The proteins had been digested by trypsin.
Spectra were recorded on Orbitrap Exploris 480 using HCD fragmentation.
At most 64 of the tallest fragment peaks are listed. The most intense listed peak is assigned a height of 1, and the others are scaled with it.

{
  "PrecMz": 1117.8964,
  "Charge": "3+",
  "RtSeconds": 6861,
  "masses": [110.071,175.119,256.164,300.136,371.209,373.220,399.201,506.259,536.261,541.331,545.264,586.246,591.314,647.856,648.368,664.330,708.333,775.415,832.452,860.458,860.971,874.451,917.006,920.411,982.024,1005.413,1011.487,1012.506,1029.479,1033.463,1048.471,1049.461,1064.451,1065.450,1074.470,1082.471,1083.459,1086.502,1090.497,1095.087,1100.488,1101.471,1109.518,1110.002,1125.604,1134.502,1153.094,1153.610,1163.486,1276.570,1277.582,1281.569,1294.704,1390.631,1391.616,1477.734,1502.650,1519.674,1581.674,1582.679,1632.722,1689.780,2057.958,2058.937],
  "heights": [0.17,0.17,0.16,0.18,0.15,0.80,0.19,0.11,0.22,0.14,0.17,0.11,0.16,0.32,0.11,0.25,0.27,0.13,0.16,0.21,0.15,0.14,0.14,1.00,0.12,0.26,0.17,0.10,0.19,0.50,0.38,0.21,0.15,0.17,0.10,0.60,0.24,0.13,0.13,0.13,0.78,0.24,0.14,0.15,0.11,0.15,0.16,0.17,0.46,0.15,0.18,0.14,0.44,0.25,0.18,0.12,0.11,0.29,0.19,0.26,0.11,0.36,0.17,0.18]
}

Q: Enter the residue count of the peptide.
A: 32 residues long.

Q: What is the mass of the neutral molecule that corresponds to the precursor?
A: Taking the proton mass 1.00728 off the m/z and then multiplying by 3 gives 3350.667 Da.

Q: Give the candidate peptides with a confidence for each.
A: MPAVHGAPIHIGLPASIGIENLDQPDYGDPTR - 0.99

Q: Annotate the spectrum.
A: 110.071 imm(H), 175.119 y1, 300.136 b3, 371.209 a4, 373.220 y3, 399.201 b4, 506.259 b10(2+), 536.261 b5, 545.264 y5, 591.314 b12(2+), 647.856 b13(2+), 664.330 b7, 708.333 y6, 775.415 b16(2+), 860.458 b18(2+), 874.451 b9, 917.006 b19(2+), 920.411 y8, 1029.479 y19(2+), 1048.471 y9, 1095.087 b22(2+), 1163.486 y10, 1276.570 y11, 1277.582 y11+i, 1294.704 b13, 1390.631 y12, 1502.650 y13-NH3, 1519.674 y13, 1632.722 y14, 1689.780 y15, 2057.958 y19
Probable second peptide in the scan: ALAITALGNEFTPAGEM(ox)IDER (2+), giving 256.164 b3, 541.331 b6, 1134.502 y10, 1281.569 y11, 1581.674 y14